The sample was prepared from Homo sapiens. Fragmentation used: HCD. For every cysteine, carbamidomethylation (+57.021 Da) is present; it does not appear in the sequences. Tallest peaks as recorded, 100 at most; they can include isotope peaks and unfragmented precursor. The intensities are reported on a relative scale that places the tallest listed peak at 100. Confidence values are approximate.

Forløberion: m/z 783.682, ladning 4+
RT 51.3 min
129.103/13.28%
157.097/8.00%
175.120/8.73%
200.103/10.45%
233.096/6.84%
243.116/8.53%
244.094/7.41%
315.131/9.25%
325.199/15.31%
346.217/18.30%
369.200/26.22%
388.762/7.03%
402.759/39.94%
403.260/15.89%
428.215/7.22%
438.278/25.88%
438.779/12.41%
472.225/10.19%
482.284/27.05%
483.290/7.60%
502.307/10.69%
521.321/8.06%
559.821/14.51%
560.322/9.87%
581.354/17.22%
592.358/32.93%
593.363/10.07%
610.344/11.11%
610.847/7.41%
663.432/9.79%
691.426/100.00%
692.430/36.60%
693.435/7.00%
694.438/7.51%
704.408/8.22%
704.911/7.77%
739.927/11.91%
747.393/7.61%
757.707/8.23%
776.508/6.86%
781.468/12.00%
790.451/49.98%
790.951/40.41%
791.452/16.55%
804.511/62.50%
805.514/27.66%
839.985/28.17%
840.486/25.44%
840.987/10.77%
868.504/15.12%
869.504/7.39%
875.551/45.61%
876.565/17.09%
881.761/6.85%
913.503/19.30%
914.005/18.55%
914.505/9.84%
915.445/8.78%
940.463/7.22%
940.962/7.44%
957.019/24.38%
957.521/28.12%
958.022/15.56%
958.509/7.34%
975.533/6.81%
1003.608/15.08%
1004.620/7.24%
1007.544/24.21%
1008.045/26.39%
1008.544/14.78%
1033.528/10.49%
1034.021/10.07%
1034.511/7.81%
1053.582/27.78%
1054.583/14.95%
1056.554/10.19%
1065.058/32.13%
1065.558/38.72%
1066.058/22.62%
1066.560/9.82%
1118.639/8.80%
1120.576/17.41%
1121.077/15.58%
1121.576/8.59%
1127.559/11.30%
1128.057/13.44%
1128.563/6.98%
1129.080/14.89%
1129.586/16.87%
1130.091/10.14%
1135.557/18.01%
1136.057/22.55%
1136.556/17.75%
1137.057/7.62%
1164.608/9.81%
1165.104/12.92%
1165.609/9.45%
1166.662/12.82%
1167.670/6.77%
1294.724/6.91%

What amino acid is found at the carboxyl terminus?
It is arginine (R).

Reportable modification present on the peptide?
Yes, the peptide bears oxidation on M14.

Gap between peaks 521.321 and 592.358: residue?
Spacing 71.037 -> alanine (A), residue mass 71.037.

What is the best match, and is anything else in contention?
  PARPVAVLAQDTSM[Oxidation]VTALQLGQSSLVLGHR | 99%

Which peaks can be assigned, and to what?
175.120 y1, 369.200 y3, 482.284 y4, 581.354 y5, 694.438 y6, 781.468 y7, 868.504 y8, 1053.582 y10, 1166.662 y11, 1294.724 y12, 704.408 y13(2+), 739.927 y14(2+), 790.451 y15(2+), 839.985 y16(2+), 913.503 y17(2+), 957.019 y18(2+), 1007.544 y19(2+), 1065.058 y20(2+), 1129.080 y21(2+), 1164.608 y22(2+), 325.199 b3, 521.321 b5, 592.358 b6, 691.426 b7, 346.217 b7(2+), 804.511 b8, 402.759 b8(2+), 875.551 b9, 438.278 b9(2+), 1003.608 b10, 502.307 b10(2+), 1118.639 b11, 559.821 b11(2+), 610.344 b12(2+), 1120.576 y21-17(2+), 663.432 a7, 200.103 internal AQ, 244.094 internal QD, 315.131 internal AQD, 428.215 internal LAQD, 403.260 b8(2+) M+1, 438.779 b9(2+) M+1, 483.290 y4 M+1, 560.322 b11(2+) M+1, 593.363 b6 M+1, 610.847 b12(2+) M+1, 692.430 b7 M+1, 693.435 b7 M+2, 704.911 y13(2+) M+1, 790.951 y15(2+) M+1, 791.452 y15(2+) M+2, 805.514 b8 M+1, 840.486 y16(2+) M+1, 840.987 y16(2+) M+2, 869.504 y8 M+1, 914.005 y17(2+) M+1, 914.505 y17(2+) M+2, 957.521 y18(2+) M+1, 958.022 y18(2+) M+2, 1004.620 b10 M+1, 1008.045 y19(2+) M+1, 1008.544 y19(2+) M+2, 1054.583 y10 M+1, 1065.558 y20(2+) M+1, 1066.058 y20(2+) M+2, 1066.560 y20(2+) M+3, 1121.077 y21-17(2+) M+1, 1121.576 y21-17(2+) M+2, 1129.586 y21(2+) M+1, 1130.091 y21(2+) M+2, 1165.104 y22(2+) M+1, 1165.609 y22(2+) M+2, 1167.670 y11 M+1

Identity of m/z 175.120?
The ion y1 accounts for m/z 175.120: the last residue (R), charge 1+.

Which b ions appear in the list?
b3, b5, b6, b7, b8, b9, b10, b11 and b12.

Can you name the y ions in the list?
y1, y3, y4, y5, y6, y7, y8, y10, y11, y12, y13, y14, y15, y16, y17, y18, y19, y20, y21 and y22.

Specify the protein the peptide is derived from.
Nuclear pore membrane glycoprotein 210 (NUP210, Q8TEM1), residues 296 to 325.